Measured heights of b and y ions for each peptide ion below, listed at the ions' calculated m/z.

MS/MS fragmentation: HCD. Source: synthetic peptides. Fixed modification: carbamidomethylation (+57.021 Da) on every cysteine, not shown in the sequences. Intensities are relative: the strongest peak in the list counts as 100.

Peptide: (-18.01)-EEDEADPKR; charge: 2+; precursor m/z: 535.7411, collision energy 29
400.267 100 [y3]
586.331 23 [y5]
515.294 22 [y4]
485.151 21 [b4]
356.109 19 [b3]
415.704 16 [y7++]
358.190 13 [y6++]
175.119 9 [y1]
556.189 9 [b5]
241.082 7 [b2]
293.669 4 [y5++]
671.216 4 [b6]
715.373 3 [y6]
830.400 3 [y7]
303.214 2 [y2]

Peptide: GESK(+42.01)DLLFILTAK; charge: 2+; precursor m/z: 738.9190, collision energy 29
1033.629 100 [y9]
692.434 73 [y6]
805.518 65 [y7]
319.198 62 [y3]
432.282 60 [y4]
918.602 45 [y8]
545.366 37 [y5]
187.071 31 [b2]
218.150 31 [y2]
645.887 28 [y11++]
1290.767 22 [y11]
602.371 17 [y10++]
1203.735 17 [y10]
147.113 14 [y1]
559.236 13 [b5]
672.320 8 [b6]
1045.556 7 [b9]
444.209 6 [b4]
785.404 6 [b7]
932.472 4 [b8]

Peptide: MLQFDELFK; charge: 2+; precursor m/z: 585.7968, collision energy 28
926.462 100 [y7]
798.403 65 [y6]
1039.546 27 [y8]
245.132 21 [b2]
651.335 18 [y5]
294.181 16 [y2]
373.190 15 [b3]
147.113 11 [y1]
463.735 8 [y7++]
536.308 8 [y4]
407.265 6 [y3]
520.277 5 [y8++]

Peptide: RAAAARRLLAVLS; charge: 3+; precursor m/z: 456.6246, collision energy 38
525.836 100 [b10++]
575.370 62 [b11++]
106.050 33 [y1]
219.134 23 [y2]
490.317 23 [b9++]
377.233 12 [b7++]
606.383 10 [y12++]
299.183 8 [b3]
433.775 6 [b8++]
441.257 6 [b5]
370.220 4 [b4]
570.864 4 [y11++]
597.358 4 [b6]
631.912 4 [b12++]

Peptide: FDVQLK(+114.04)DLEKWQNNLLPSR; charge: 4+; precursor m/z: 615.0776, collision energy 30
359.204 100 [y3]
472.288 48 [y4]
263.103 16 [b2]
585.372 14 [y5]
936.966 12 [b14++]
806.926 11 [y13++]
749.412 9 [y12++]
175.119 7 [y1]
490.230 7 [b4]
603.314 7 [b5]
692.870 7 [y11++]
180.106 6 [y3++]
362.171 6 [b3]
879.944 6 [b13++]
699.415 5 [y6]
813.458 5 [y7]
624.979 4 [b14+++]
628.349 4 [y10++]
984.537 4 [y15++]
993.508 4 [b15++]
262.151 3 [y2]
471.262 3 [y8++]
618.999 3 [y14+++]
662.674 3 [b15+++]
732.403 3 [y17+++]
822.923 3 [b12++]
845.452 3 [b6]
927.995 3 [y14++]
236.648 2 [y4++]
480.743 2 [b7++]
656.694 2 [y15+++]
941.516 2 [y8]
960.479 2 [b7]
1127.596 2 [y9]
1202.605 2 [b9]
601.806 1 [b9++]
732.720 1 [b17+++]
758.893 1 [b11++]